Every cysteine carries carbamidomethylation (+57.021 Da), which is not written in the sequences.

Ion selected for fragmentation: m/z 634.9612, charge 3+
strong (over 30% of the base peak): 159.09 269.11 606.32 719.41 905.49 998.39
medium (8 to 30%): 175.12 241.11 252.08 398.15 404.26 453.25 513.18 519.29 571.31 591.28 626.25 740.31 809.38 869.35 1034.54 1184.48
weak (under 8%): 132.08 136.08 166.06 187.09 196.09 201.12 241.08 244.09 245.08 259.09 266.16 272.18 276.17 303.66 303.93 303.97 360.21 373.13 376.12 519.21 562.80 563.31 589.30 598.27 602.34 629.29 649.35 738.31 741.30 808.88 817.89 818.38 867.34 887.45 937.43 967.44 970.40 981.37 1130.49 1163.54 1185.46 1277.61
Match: MHEDINEEWISDKTR [near certain, 99%]
Formula: C80H123N23O29S
Theoretical neutral mass: 1901.8578 Da
Matched intensity: 82%
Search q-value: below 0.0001
Protein: NADH-ubiquinone oxidoreductase 75 kDa subunit, mitochondrial (Ndufs1, Q91VD9)
Position in protein: 277-291
Measured neutral mass: 1901.862 Da
Order not fixed by the main ion series: none
Peak assignments: y1+ = 175.12; y2+ = 276.17; y3+ = 404.26; y4+ = 519.29; y5+ = 606.32; y5++ = 303.66; y6+ = 719.41; y6++ = 360.21; y7+ = 905.49; y7++ = 453.25; y8+ = 1034.54; y10+ = 1277.61; y13++ = 817.89; y14+++ = 591.28; b2+ = 269.11; b3+ = 398.15; b4+ = 513.18; b5+ = 626.25; b6+ = 740.31; b7+ = 869.35; b8+ = 998.39; b9+ = 1184.48; y5-NH3+ = 589.30; y13-H2O++ = 808.88; y13-NH3++ = 809.38; b8-NH3+ = 981.37; b12-H2O++ = 741.30; a2+ = 241.11; a5+ = 598.27; a8+ = 970.40; parent-NH3+++ = 629.29; internal IS = 201.12; internal EE-H2O = 241.08; internal NE = 244.09; internal ED = 245.08; internal EE = 259.09; internal NEE = 373.13; immonium W = 159.09; y13++ isotope = 818.38

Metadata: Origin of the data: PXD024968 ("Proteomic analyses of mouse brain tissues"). This sample is of Mus musculus origin. The protease here was trypsin. For these measurements the instrument was Q Exactive HF and fragmentation was done by HCD.